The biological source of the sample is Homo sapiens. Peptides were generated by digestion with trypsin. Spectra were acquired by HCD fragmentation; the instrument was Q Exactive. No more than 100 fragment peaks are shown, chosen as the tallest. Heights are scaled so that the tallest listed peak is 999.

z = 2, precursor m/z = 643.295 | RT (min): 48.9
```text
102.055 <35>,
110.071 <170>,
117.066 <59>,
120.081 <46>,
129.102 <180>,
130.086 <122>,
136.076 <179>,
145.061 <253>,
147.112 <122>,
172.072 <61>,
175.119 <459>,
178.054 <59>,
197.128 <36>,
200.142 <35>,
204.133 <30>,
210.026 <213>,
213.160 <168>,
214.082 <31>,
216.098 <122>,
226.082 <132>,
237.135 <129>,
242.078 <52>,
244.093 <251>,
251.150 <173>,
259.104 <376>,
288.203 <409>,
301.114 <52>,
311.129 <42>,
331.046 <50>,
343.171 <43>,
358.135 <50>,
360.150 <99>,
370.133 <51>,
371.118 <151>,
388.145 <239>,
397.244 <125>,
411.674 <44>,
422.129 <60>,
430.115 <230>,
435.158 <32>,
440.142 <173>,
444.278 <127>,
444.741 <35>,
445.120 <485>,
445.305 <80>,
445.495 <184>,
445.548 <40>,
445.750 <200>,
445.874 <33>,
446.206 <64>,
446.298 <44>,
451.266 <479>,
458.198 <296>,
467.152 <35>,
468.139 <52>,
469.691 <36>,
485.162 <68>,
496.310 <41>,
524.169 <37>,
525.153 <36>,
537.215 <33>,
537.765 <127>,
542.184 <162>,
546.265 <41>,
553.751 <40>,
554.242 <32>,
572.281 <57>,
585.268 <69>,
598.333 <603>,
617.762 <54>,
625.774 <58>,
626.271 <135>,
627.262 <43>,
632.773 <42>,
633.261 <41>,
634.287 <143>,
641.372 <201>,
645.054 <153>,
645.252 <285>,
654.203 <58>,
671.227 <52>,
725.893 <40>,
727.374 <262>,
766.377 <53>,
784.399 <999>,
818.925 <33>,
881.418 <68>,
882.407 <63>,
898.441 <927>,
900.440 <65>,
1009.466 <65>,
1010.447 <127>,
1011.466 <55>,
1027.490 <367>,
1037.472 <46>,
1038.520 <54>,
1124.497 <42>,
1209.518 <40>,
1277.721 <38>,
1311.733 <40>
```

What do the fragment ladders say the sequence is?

The precursor, m/z 643.295 with charge state 2+, has neutral mass 1284.575 Da.

From the C-terminus, the y series, with water plus one proton (19.018) as its origin:
y1 175.119: +156.101 = R
y2 288.203: +113.084 = L/I
y3 451.266: +163.063 = Y
y4 598.333: +147.067 = F
y5 727.374: +129.041 = E
y6 784.399: +57.025 = G
y7 898.441: +114.042 = N
y8 1027.490: +129.049 = E
MH+ minus the last y ion: 258.09 = a gap consistent with E + E

b ions: N-terminus first, starting mass one proton (1.007):
b2 145.061: +144.054 = a gap that fits G + S (order open)
b3 259.104: +114.043 = N
b4 388.145: +129.041 = E

Sequence with mass gaps: <gap 144.054>NENGEFYLR. Read L as L or I.

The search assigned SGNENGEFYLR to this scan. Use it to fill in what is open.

Gap 144.054 -> SG (144.053)
Calculated mass 1284.573 Da; observed 1284.575 Da.

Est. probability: 0.99
Peak labels: imm. E at 102.055, a2+ at 117.066, imm. F at 120.081, imm. Y at 136.076, b2+ at 145.061, internal-GN at 172.072, y1+ at 175.119, internal-NE-CO at 216.098, internal-NE-H2O at 226.082, b3-NH3+ at 242.078, internal-NE at 244.093, b3+ at 259.104, y2+ at 288.203, internal-GNE at 301.114, internal-NEN at 358.135, a4+ at 360.150, b4-H2O+ at 370.133, b4-NH3+ at 371.118, b4+ at 388.145, y3+ at 451.266, b5-NH3+ at 485.162, b6-NH3+ at 542.184, y4+ at 598.333, precursor-H2O++ at 634.287, b7-NH3+ at 671.227, y5+ at 727.374, y6+ at 784.399, y7-NH3+ at 881.418, y7+ at 898.441, y8-H2O+ at 1009.466, y8+ at 1027.490, y9-NH3+ at 1124.497